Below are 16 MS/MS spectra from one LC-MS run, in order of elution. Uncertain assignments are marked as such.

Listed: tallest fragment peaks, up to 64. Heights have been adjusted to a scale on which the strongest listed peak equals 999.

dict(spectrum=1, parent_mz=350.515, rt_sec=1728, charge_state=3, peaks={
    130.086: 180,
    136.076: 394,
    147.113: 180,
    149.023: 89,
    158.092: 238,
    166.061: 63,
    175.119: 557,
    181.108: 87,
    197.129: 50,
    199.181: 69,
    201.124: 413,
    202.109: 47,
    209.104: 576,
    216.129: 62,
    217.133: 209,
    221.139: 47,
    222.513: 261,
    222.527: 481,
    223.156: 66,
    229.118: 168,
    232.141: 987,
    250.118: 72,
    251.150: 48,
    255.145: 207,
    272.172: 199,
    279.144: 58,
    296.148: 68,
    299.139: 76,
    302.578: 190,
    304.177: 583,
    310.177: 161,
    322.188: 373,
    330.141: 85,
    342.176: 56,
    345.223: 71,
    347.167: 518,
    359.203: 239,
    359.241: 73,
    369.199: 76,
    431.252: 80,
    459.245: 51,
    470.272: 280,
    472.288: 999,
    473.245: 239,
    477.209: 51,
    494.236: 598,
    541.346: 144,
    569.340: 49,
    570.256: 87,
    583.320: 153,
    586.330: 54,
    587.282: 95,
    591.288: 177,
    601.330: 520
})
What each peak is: 175.119 = y1+ +R, 232.141 = y2+ +G, 347.167 = y3+ +N(deam), 494.236 = y4+ +F, 591.288 = y5+ +P, 296.148 = y5++, 209.104 = b2+ +HA, 322.188 = b3+ +I, 459.245 = b4+ +H, 158.092 = y1-NH3+, 330.141 = y3-NH3+, 477.209 = y4-NH3+, 304.177 = b3-H2O+, 181.108 = a2+, 431.252 = a4+, 223.156 = int. IH-CO, 251.150 = int. IH
Candidate peptides:
- HAIHPFN(deam)GR: confident, 99%
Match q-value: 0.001

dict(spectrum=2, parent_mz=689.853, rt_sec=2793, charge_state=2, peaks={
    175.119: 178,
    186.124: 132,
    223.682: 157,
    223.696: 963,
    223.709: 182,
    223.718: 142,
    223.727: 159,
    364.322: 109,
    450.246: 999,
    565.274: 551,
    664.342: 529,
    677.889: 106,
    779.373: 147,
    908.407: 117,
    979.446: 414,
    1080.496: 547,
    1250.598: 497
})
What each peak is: 175.119 = y1+ +R, 450.246 = y4+ +GAF, 565.274 = y5+ +N(deam), 664.342 = y6+ +V, 779.373 = y7+ +D, 908.407 = y8+ +E, 979.446 = y9+ +A, 1080.496 = y10+ +T, 1250.598 = y12+ +GL, 186.124 = b2+ +KG
Candidate peptides:
- KGLTAEDVN(deam)GAFR: confident, 99%
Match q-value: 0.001; Protein's organism: Cajanus cajan

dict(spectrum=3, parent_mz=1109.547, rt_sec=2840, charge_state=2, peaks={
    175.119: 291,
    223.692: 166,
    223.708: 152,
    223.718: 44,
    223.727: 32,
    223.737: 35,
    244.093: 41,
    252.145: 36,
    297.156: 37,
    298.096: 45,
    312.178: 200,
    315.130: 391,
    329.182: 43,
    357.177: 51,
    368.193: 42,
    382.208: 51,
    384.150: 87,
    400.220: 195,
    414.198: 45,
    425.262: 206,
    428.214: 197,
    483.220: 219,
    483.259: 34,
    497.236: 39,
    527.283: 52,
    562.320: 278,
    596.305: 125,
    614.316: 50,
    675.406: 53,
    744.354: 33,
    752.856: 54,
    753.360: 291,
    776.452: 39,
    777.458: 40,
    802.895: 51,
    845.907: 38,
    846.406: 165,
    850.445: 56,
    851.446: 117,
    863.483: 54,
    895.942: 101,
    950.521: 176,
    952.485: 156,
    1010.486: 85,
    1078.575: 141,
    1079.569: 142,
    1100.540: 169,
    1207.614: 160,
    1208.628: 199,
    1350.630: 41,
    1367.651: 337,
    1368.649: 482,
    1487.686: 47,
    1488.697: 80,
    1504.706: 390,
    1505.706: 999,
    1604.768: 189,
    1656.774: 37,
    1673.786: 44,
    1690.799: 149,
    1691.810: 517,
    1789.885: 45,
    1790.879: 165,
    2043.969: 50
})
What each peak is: 175.119 = y1+ +R, 312.178 = y2+ +H, 425.262 = y3+ +L, 562.320 = y4+ +H, 675.406 = y5+ +I, 776.452 = y6+ +T, 863.483 = y7+ +S, 950.521 = y8+ +S, 1078.575 = y9+ +Q, 1207.614 = y10+ +E, 1367.651 = y11+ +C(cam), 1504.706 = y12+ +H, 752.856 = y12++, 1690.799 = y14+ +SV, 845.907 = y14++, 1789.885 = y15+ +V, 315.130 = b4+, 428.214 = b5+ +I, 527.283 = b6+ +V, 614.316 = b7+ +S, 850.445 = b9+ +VH, 1350.630 = y11-NH3+, 1487.686 = y12-NH3+, 1673.786 = y14-NH3+, 596.305 = b7-H2O+, 400.220 = a5+, 1100.540 = parent-NH3++, 244.093 = int. GAD, 298.096 = int. HC(cam), 357.177 = int. GADI, 753.360 = y12++ 13C, 777.458 = y6+ 13C, 846.406 = y14++ 13C, 851.446 = b9+ 13C, 1079.569 = y9+ 13C, 1368.649 = y11+ 13C, 1488.697 = y12-NH3+ 13C, 1505.706 = y12+ 13C, 1691.810 = y14+ 13C, 1790.879 = y15+ 13C
Candidate peptides:
- AGADIVSVHC(cam)EQSSTIHLHR via the M+1 peak: confident, 99%
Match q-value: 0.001; Protein's organism: Cajanus cajan

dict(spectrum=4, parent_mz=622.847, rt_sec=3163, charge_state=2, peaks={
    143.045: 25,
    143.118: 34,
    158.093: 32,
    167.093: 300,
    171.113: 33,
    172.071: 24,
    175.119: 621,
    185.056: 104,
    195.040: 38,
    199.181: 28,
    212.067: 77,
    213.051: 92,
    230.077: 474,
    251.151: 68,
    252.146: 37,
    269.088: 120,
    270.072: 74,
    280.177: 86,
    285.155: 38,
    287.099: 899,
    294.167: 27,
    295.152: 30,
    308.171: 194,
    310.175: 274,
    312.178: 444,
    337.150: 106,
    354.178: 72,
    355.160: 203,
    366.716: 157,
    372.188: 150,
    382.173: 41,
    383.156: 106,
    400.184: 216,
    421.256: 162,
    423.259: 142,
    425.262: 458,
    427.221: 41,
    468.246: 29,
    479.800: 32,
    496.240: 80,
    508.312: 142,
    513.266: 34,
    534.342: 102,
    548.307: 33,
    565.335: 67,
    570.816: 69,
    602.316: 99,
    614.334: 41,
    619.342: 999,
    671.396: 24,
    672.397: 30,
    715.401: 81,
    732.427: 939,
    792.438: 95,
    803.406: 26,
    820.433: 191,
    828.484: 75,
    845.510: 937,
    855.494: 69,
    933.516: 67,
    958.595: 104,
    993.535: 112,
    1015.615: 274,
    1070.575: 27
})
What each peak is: 175.119 = y1+ +R, 312.178 = y2+ +H, 425.262 = y3+ +I, 619.342 = y4+ +H(cam), 732.427 = y5+ +L, 366.716 = y5++, 845.510 = y6+ +L, 423.259 = y6++, 958.595 = y7+ +L, 479.800 = y7++, 1015.615 = y8+ +G, 508.312 = y8++, 565.335 = y9++ +N, 230.077 = b2+ +DN, 287.099 = b3+ +G, 400.184 = b4+ +L, 513.266 = b5+ +L, 820.433 = b7+ +LH(cam), 933.516 = b8+ +I, 1070.575 = b9+ +H, 158.093 = y1-NH3+, 294.167 = y2-H2O+, 295.152 = y2-NH3+, 602.316 = y4-NH3+, 715.401 = y5-NH3+, 828.484 = y6-NH3+, 212.067 = b2-H2O+, 213.051 = b2-NH3+, 269.088 = b3-H2O+, 270.072 = b3-NH3+, 382.173 = b4-H2O+, 383.156 = b4-NH3+, 496.240 = b5-NH3+, 803.406 = b7-NH3+, 372.188 = a4+, 792.438 = a7+, 614.334 = parent-NH3++, 143.118 = int. GL-CO, 171.113 = int. GL, 172.071 = int. NG, 251.151 = int. IH, 280.177 = int. LH(cam)-CO, 285.155 = int. NGL, 308.171 = int. LH(cam), 421.256 = int. LLH(cam), 534.342 = int. LLLH(cam)
Candidate peptides:
- DNGLLLH(cam)IHR: fairly confident, 90%
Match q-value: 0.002

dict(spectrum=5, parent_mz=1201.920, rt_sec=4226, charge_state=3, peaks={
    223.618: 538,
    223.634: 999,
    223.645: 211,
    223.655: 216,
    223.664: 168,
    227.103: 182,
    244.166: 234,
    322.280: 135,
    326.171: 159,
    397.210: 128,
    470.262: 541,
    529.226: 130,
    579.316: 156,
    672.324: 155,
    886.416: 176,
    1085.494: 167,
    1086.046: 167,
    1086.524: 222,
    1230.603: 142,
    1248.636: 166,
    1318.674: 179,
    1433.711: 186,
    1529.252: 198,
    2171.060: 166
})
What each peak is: 244.166 = y2+ +PK, 470.262 = y4+ +PE, 1318.674 = y11+, 1433.711 = y12+ +D, 2171.060 = y20+, 1086.046 = y20++, 1230.603 = b13+, 529.226 = b6-H2O+, 326.171 = int. VPE, 397.210 = int. PEVA
Candidate peptides:
- SASDSVPEVATVSSN(deam)GPAQLSIADEPKEEHVPEPK via the M+1 peak: tentative, 55%
- another sequence or form: tentative, 45%

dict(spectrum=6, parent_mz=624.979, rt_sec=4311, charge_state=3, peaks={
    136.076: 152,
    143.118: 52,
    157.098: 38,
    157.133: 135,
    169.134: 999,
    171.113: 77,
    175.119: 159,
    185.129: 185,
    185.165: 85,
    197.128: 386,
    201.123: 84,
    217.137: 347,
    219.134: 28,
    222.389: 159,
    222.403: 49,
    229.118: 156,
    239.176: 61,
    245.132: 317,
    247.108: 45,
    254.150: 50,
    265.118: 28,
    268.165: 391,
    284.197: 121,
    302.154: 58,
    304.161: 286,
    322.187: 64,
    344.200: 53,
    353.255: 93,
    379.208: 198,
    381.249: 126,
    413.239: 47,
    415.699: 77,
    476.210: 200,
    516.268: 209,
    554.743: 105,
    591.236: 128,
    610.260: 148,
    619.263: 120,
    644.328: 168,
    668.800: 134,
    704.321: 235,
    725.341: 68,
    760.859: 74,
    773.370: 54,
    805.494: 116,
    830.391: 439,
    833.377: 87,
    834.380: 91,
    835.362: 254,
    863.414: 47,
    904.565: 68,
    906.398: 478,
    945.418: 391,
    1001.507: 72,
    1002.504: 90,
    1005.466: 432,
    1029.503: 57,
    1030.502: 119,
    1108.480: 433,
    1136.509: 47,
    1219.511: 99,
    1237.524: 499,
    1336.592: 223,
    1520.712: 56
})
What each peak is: 175.119 = y1+ +R, 322.187 = y2+ +F, 379.208 = y3+ +G, 516.268 = y4+ +H, 644.328 = y5+ +Q, 773.370 = y6+ +E, 830.391 = y7+ +G, 415.699 = y7++, 945.418 = y8+ +D, 1108.480 = y9+ +Y, 554.743 = y9++, 1237.524 = y10+ +E, 619.263 = y10++, 1336.592 = y11+ +V, 668.800 = y11++, 725.341 = y12++ +L, 1520.712 = y13+ +A, 760.859 = y13++, 157.098 = b2+ +GV, 254.150 = b3+ +P, 1219.511 = y10-H2O+, 610.260 = y10-H2O++, 268.165 = int. PVA, 284.197 = int. VAL, 381.249 = int. PVAL, 413.239 = int. ALVE, 136.076 = immonium Y
Candidate peptides:
- GVPVALVEYDGEQHGFR: leaning, 75%
- another sequence or form: doubtful, 25%

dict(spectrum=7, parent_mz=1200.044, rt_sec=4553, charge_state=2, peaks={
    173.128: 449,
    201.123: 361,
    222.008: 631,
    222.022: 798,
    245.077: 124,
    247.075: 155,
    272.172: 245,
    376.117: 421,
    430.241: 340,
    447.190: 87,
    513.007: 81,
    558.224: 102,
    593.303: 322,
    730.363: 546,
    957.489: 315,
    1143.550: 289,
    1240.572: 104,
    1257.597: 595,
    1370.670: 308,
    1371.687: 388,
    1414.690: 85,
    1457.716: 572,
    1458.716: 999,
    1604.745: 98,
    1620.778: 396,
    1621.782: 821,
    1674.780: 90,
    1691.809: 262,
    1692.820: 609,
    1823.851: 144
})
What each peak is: 272.172 = y2+ +PR, 430.241 = y4+ +GT, 593.303 = y5+ +Y, 730.363 = y6+ +H, 957.489 = y8+ +NI, 1143.550 = y10+ +GE, 1257.597 = y11+ +N, 1370.670 = y12+ +I, 1457.716 = y13+ +S, 1620.778 = y14+ +Y, 1691.809 = y15+ +A, 201.123 = b2+ +TV, 447.190 = b4+ +MD, 1240.572 = y11-NH3+, 1674.780 = y15-NH3+, 558.224 = b5-H2O+, 173.128 = a2+, 245.077 = int. DE, 247.075 = int. MD, 376.117 = int. MDE, 1458.716 = y13+ 13C, 1621.782 = y14+ 13C, 1692.820 = y15+ 13C
Candidate peptides:
- TVMDEMAYSINGENIHYGTPR via the M+1 peak: confident, 99%
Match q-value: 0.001; Protein's organism: Cajanus cajan

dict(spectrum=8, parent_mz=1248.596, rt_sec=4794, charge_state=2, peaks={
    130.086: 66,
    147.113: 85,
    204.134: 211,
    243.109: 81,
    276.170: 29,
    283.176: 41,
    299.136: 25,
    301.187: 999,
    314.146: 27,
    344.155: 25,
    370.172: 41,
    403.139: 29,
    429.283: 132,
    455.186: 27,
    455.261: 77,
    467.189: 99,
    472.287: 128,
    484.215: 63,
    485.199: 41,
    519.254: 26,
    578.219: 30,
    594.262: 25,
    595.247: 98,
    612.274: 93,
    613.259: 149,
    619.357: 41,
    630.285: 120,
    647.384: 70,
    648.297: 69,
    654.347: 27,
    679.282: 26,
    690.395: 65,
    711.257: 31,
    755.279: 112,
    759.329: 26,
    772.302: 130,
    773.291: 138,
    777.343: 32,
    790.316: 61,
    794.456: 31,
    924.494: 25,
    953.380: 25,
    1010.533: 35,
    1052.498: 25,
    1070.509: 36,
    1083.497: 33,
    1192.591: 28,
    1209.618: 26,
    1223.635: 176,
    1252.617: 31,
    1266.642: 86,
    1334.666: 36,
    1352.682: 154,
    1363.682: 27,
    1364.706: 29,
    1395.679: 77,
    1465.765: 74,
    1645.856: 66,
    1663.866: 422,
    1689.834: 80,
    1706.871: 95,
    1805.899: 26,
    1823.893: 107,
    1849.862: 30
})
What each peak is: 147.113 = y1+ +K, 204.134 = y2+ +G, 301.187 = y3+ +P, 472.287 = y4+ +K(carb), 619.357 = y5+ +F, 690.395 = y6+ +A, 924.494 = y8+ +SF, 1209.618 = y11+ +GVE, 1266.642 = y12+ +G, 1395.679 = y13+ +E, 1706.871 = y16+ +PTI, 630.285 = b7+, 790.316 = b8+ +C(cam), 130.086 = y1-NH3+, 283.176 = y3-H2O+, 455.261 = y4-NH3+, 1192.591 = y11-NH3+, 1689.834 = y16-NH3+, 1849.862 = y17-NH3+, 299.136 = b4-H2O+, 370.172 = b5-H2O+, 484.215 = b6-H2O+, 485.199 = b6-NH3+, 612.274 = b7-H2O+, 613.259 = b7-NH3+, 772.302 = b8-H2O+, 773.291 = b8-NH3+, 1083.497 = b11-H2O+, 243.109 = int. NQ, 314.146 = int. ANQ, 344.155 = int. GTAN, 403.139 = int. NQC(cam)
Candidate peptides:
- GTGTANQC(cam)PTIEGGVESFAFK(carb)PGK: leaning, 80%
- another sequence or form: doubtful, 20%

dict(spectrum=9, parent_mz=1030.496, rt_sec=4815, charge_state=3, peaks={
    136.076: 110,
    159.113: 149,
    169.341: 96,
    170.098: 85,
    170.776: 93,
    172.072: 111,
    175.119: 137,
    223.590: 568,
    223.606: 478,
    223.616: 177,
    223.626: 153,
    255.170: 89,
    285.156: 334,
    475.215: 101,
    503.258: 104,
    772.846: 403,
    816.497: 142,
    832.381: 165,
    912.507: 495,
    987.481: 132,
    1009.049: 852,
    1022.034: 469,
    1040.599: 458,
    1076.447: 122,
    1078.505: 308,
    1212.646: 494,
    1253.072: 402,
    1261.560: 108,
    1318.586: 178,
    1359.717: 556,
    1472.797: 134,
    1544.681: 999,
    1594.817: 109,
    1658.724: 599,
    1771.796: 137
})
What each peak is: 175.119 = y1+ +R, 503.258 = y4+ +EAQ, 832.381 = y7+ +AEE, 1076.447 = y9+ +ED, 1261.560 = y11+ +GK, 1318.586 = y12+ +G, 1544.681 = y14+ +PE, 772.846 = y14++, 1658.724 = y15+ +N, 1771.796 = y16+ +I, 1078.505 = y20++, 1253.072 = y23++ +GYE, 159.113 = a2+, 285.156 = int. NGL, 136.076 = immonium Y
Candidate peptides:
- SVNGLLGYEGVEVINPEGGKEDAEEEAQR via the M+1 peak: fairly confident, 90%
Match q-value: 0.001; Protein's organism: Cajanus cajan

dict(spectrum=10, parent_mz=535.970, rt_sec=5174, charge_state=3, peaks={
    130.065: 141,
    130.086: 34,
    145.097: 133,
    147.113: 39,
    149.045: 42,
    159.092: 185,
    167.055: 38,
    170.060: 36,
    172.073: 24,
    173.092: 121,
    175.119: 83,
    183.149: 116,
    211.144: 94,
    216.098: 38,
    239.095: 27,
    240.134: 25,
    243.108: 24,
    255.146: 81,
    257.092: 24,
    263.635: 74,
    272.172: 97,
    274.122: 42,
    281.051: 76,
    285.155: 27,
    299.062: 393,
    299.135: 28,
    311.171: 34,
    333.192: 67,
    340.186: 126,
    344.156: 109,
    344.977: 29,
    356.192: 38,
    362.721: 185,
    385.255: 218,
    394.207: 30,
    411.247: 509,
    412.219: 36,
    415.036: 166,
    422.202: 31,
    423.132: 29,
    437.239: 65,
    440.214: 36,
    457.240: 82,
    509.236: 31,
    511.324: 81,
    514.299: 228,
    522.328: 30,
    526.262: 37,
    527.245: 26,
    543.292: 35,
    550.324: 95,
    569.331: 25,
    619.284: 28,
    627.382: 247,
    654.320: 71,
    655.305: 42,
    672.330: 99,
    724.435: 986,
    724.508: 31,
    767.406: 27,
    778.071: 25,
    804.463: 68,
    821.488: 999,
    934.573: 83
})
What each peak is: 175.119 = y1+ +R, 272.172 = y2+ +P, 514.299 = y4+ +E(me)V, 627.382 = y5+ +L, 724.435 = y6+ +P, 362.721 = y6++, 821.488 = y7+ +P, 411.247 = y7++, 934.573 = y8+ +L, 173.092 = b2+ +TA, 344.156 = b4+ +GN, 457.240 = b5+ +L, 672.330 = b7+ +SQ, 255.146 = y2-NH3+, 804.463 = y7-NH3+, 440.214 = b5-NH3+, 526.262 = b6-H2O+, 527.245 = b6-NH3+, 654.320 = b7-H2O+, 655.305 = b7-NH3+, 767.406 = b8-H2O+, 145.097 = a2+, 172.073 = int. GN, 183.149 = int. LP-CO, 211.144 = int. LP, 216.098 = int. SQ, 243.108 = int. AGN, 285.155 = int. GNL, 340.186 = int. E(me)VP, 356.192 = int. AGNL, 550.324 = int. PPLE(me)V
Candidate peptides:
- TAGNLSQLPPLE(me)VPR: doubtful, 30%
- another sequence or form: leaning, 70%

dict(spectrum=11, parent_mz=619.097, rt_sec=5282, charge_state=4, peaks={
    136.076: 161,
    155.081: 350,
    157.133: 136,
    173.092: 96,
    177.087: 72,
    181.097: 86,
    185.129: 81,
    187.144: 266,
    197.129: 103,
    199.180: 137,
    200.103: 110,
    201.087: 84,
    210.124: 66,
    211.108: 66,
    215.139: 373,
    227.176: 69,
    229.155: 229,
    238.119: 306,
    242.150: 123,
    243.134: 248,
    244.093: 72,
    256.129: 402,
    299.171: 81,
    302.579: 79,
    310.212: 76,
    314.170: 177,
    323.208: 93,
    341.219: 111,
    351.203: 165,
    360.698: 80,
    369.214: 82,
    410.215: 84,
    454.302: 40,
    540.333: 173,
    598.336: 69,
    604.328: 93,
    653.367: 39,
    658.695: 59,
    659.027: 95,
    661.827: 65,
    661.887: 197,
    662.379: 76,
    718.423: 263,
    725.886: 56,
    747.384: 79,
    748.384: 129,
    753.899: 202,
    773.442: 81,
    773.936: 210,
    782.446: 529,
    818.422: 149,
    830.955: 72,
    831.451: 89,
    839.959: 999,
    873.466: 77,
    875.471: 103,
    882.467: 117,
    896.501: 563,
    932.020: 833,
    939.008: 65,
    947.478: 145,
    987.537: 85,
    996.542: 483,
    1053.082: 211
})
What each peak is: -
Candidate peptides: none found

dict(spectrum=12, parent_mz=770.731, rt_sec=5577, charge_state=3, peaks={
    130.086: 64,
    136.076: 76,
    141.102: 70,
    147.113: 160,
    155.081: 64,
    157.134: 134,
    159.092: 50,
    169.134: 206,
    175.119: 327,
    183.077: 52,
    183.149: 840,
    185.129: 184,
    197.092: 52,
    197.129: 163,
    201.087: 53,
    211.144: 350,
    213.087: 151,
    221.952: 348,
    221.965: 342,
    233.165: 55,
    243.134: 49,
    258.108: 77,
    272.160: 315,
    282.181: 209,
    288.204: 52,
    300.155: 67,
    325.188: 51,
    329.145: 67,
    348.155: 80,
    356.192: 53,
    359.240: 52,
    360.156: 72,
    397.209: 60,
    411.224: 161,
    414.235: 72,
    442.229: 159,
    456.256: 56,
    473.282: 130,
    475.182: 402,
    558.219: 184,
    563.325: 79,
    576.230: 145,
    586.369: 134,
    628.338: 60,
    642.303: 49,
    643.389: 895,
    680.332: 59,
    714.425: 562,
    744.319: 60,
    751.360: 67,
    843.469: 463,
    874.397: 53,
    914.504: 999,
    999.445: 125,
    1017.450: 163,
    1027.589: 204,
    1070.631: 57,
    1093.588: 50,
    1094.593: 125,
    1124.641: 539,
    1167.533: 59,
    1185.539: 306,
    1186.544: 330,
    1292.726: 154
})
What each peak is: 175.119 = y1+ +R, 288.204 = y2+ +I, 359.240 = y3+ +A, 473.282 = y4+ +N, 586.369 = y5+ +I, 643.389 = y6+ +G, 714.425 = y7+ +A, 843.469 = y8+ +E, 914.504 = y9+ +A, 1027.589 = y10+ +I, 1124.641 = y11+ +P, 1292.726 = y13+ +PA, 185.129 = b2+ +LA, 442.229 = b5+ +AGE, 1017.450 = b10+, 1185.539 = b12+ +PA, 456.256 = y4-NH3+, 999.445 = b10-H2O+, 1167.533 = b12-H2O+, 157.134 = a2+, 414.235 = a5+, 183.077 = int. AE-H2O, 183.149 = int. PI-CO, 201.087 = int. AE, 211.144 = int. PI, 213.087 = int. PD, 258.108 = int. AGE, 282.181 = int. API, 329.145 = int. AAGE, 356.192 = int. AGIN, 360.156 = int. PDF, 411.224 = int. PIAE, 475.182 = int. PDFD, 576.230 = int. PDFDT, 1186.544 = b12+ 13C
Candidate peptides:
- LAAGEPDFDTPAPIAEAGINAIR via the M+1 peak: confident, 99%
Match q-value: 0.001; Protein's organism: Cajanus cajan

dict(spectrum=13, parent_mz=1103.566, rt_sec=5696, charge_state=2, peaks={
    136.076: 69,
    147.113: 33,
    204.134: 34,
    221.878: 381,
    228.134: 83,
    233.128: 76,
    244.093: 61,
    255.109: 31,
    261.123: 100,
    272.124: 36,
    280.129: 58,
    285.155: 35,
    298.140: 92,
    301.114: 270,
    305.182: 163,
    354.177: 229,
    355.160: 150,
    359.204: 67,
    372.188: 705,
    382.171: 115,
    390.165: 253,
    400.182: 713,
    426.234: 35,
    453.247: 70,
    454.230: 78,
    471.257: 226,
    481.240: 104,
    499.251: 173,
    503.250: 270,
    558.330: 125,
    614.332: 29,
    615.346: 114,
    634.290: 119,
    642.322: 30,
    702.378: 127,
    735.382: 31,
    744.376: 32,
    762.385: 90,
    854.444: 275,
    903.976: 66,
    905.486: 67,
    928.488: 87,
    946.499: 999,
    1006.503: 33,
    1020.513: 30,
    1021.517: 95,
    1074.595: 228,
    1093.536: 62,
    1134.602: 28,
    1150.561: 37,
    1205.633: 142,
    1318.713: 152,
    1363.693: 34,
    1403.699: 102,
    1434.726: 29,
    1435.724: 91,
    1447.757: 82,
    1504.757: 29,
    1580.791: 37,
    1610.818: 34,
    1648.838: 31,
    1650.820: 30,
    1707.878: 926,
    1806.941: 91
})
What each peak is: 147.113 = y1+ +K, 204.134 = y2+ +G, 305.182 = y3+ +T, 558.330 = y6+ +PGV, 615.346 = y7+ +G, 702.378 = y8+ +S, 946.499 = y10+ +PF, 1074.595 = y11+ +K, 1205.633 = y12+ +M, 1318.713 = y13+ +L, 1447.757 = y14+ +E, 1610.818 = y15+ +Y, 1707.878 = y16+ +P, 854.444 = y16++, 1806.941 = y17+ +V, 903.976 = y17++, 244.093 = b3+ +N(deam)GA, 301.114 = b4+ +G, 400.182 = b5+ +V, 499.251 = b6+ +V, 1504.757 = b14+, 928.488 = y10-H2O+, 382.171 = b5-H2O+, 481.240 = b6-H2O+, 372.188 = a5+, 471.257 = a6+, 228.134 = int. AGV, 233.128 = int. PY-CO, 261.123 = int. PY, 285.155 = int. GAGV, 390.165 = int. PYE, 503.250 = int. PYEL, 634.290 = int. PYELM, 762.385 = int. PYELMK, 136.076 = immonium Y
Candidate peptides:
- N(deam)GAGVVPYELMKPFSGPGVTGK: fairly confident, 95%
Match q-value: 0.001; Protein's organism: Cajanus cajan

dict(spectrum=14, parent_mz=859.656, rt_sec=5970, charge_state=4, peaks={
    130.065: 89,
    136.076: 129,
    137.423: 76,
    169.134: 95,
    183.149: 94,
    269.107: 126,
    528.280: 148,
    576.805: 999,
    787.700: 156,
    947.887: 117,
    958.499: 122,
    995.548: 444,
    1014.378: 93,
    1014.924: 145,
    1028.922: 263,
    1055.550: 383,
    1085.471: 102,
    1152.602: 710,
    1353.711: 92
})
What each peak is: 958.499 = y8+, 1055.550 = y9+ +P, 528.280 = y9++, 1152.602 = y10+ +P, 576.805 = y10++, 269.107 = b2+ +HM, 1028.922 = b18++, 1085.471 = b19++ +L, 136.076 = immonium Y
Candidate peptides:
- HMGLGGDDSWSPC(cam)VHEQYLIPPVSYTFSVR via the M+1 peak: tentative, 60%
- another sequence or form: tentative, 40%

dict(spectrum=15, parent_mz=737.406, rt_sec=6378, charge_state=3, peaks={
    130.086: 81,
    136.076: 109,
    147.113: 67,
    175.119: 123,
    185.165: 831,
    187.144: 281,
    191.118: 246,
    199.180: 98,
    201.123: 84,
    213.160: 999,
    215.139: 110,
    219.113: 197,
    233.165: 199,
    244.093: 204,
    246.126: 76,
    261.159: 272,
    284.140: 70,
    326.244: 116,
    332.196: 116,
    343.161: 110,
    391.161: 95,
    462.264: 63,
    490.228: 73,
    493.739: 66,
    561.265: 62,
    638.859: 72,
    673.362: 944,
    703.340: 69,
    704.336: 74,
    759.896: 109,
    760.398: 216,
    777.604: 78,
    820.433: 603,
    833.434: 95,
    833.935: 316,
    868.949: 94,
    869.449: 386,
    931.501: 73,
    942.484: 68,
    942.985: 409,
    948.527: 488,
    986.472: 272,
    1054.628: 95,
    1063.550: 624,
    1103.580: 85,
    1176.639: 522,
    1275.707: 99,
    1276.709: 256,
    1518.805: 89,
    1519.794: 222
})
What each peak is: 175.119 = y1+ +R, 462.264 = y4+ +SSI, 673.362 = y6+ +PN, 820.433 = y7+ +F, 948.527 = y8+ +K, 1063.550 = y9+ +D, 1176.639 = y10+ +I, 1275.707 = y11+ +V, 1518.805 = y14+ +GGE, 759.896 = y14++, 833.434 = y15++ +F, 868.949 = y16++ +A, 942.484 = y17++ +F, 213.160 = b2+ +VL, 326.244 = b3+ +I, 931.501 = y8-NH3+, 185.165 = a2+, 191.118 = int. FA-CO, 201.123 = int. SI, 219.113 = int. FA, 233.165 = int. IF-CO, 244.093 = int. GGE, 261.159 = int. IF, 332.196 = int. IFA, 343.161 = int. GGEV, 391.161 = int. FGGE, 760.398 = y14++ 13C, 833.935 = y15++ 13C, 869.449 = y16++ 13C, 942.985 = y17++ 13C, 1276.709 = y11+ 13C
Candidate peptides:
- VLIFAFGGEVIDKFPNSSIR via the M+1 peak: confident, 99%
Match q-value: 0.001; Protein's organism: Cajanus cajan

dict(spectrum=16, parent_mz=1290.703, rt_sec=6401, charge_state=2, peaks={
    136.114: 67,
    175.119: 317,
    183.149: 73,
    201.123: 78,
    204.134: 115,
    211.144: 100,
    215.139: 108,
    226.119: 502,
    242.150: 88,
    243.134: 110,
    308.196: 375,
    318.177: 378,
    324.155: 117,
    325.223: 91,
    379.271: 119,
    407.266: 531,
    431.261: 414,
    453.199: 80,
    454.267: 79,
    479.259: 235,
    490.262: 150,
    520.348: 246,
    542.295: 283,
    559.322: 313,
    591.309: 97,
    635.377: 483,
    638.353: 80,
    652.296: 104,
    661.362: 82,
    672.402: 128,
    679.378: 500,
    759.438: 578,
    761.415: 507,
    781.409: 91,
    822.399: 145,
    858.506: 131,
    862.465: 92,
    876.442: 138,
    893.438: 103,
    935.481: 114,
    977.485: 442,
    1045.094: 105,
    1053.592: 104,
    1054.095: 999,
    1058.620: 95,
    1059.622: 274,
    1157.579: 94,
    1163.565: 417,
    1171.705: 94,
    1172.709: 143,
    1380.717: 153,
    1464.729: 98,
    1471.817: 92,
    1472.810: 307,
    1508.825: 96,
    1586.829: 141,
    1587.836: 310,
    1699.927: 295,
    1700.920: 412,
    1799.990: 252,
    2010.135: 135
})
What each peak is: 204.134 = y2+ +GK, 318.177 = y3+ +N, 431.261 = y4+ +L, 559.322 = y5+ +Q, 672.402 = y6+ +I, 759.438 = y7+ +S, 858.506 = y8+ +V, 1058.620 = y10+ +SL, 1171.705 = y11+ +L, 1471.817 = y14+ +GQD, 1586.829 = y15+ +D, 1699.927 = y16+ +L, 1053.592 = y20++, 243.134 = b2+ +IE, 781.409 = b8+, 542.295 = y5-NH3+, 1045.094 = y20-NH3++, 862.465 = b9-H2O+, 215.139 = a2+, 308.196 = int. PPL, 407.266 = int. PPLV, 520.348 = int. PPLVL, 635.377 = int. PPLVLD, 1054.095 = y20++ 13C, 1059.622 = y10+ 13C, 1172.709 = y11+ 13C, 1472.810 = y14+ 13C, 1587.836 = y15+ 13C, 1700.920 = y16+ 13C
Candidate peptides:
- IEGSSPPLVLDGQDLSLVSIQLNGK via the M+1 peak: confident, 98%
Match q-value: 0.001; Protein's organism: Cajanus cajan

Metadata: Source organism: Cajanus cajan. Recorded for this sample: material: leaf. The digest was prepared with trypsin. Instrument: Q Exactive HF.